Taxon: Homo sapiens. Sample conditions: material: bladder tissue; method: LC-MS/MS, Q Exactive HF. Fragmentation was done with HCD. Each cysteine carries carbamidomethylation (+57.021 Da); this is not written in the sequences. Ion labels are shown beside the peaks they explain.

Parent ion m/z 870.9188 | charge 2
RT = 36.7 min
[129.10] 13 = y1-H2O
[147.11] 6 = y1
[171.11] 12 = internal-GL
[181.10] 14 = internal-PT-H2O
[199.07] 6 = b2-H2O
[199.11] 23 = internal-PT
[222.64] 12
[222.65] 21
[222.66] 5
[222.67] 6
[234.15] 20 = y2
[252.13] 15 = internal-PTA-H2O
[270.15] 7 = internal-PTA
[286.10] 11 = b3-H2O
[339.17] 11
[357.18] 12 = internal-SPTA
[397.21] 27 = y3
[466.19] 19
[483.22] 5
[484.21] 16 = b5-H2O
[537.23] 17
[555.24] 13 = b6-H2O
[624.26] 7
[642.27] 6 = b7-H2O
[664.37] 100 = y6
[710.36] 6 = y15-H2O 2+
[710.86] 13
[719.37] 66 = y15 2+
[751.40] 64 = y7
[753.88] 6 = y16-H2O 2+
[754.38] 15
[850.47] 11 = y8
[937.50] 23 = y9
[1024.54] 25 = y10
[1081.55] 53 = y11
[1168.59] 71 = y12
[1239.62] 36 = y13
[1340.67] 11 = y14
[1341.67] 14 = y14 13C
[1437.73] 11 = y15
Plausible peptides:
#1 ESSPTASGSSVSPGLYSK: 0.99
Monoisotopic mass: 1739.8214 Da
Precursor error: +1.0 ppm
Explained intensity: 84%
Bonds covered: 13 of 17
Protein: Fermitin family homolog 1 (FERMT1, Q9BQL6)
Protein positions: 168-185
Taxon: Homo sapiens
Neutral mass: 1739.823 Da
Residues the ladder does not order: E1-S3, P13-L15